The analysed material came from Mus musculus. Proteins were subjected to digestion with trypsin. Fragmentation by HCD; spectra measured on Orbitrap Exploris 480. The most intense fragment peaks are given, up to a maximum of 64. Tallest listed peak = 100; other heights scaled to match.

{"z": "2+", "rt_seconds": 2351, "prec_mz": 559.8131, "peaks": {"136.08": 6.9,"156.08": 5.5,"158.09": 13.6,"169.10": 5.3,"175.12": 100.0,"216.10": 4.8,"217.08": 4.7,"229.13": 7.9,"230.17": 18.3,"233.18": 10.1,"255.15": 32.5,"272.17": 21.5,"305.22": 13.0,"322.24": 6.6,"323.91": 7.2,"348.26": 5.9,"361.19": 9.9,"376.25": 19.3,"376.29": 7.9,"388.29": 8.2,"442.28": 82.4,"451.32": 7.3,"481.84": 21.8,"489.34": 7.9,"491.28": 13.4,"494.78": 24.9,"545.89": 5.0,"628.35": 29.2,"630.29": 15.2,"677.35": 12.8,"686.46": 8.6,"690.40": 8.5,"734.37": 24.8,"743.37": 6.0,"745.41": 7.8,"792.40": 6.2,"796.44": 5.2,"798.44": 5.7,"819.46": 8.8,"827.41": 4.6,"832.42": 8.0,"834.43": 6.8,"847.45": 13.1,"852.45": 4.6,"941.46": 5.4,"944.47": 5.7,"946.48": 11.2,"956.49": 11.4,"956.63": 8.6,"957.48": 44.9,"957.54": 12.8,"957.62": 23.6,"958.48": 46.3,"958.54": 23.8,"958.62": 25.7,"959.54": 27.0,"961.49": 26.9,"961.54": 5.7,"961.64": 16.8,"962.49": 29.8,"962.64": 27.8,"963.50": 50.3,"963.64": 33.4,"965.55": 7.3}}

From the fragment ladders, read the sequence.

Converting the precursor at m/z 559.8131 (2+) to neutral mass gives 1117.612 Da.

y series read C-terminus first; origin at water plus a proton (19.018):
y1 175.12: +156.10 = R
y2 272.17: +97.05 = P
y4 442.28: +170.11 = tentatively A + V, or G + L/I, order unknown
y(n) 628.35: +186.07 = tentatively W, or A + D, or E + G, order unknown
y(n) 743.37: +115.02 = D
MH+ minus the last y ion: 375.25 = A with the terminal +304.21

We read the b series from the N-terminus, starting from a proton (1.007):
b1 376.25: +375.24 = A with the terminal +304.21
b2 491.28: +115.03 = D
b(n) 677.35: +186.07 = tentatively W, or A + D, or E + G, order unknown
b(n) 734.37: +57.02 = G
b(n) 847.45: +113.08 = L/I
Interval from the last b ion to the full peptide (MH+ less H2O): 253.16 = tentatively P + R, order unknown

What the steps support is [TMTpro]-AD<186.07>GLPR; they leave the rest open. L = Leu or Ile.

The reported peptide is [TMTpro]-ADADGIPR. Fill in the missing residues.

AD weighs 186.064, for the gap of 186.07.
Peptide mass: 1117.605 Da (calculated).

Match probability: 0.99
Peak annotations: y1-NH3 at 158.09; y1 at 175.12; y2-NH3 at 255.15; y2 at 272.17; cleaved tag at 305.22; a1 at 348.26; b1 at 376.25; y4 at 442.28; b2 at 491.28; y6 at 628.35; b4 at 677.35; b5 at 734.37; y7 at 743.37; a6 at 819.46; b6 at 847.45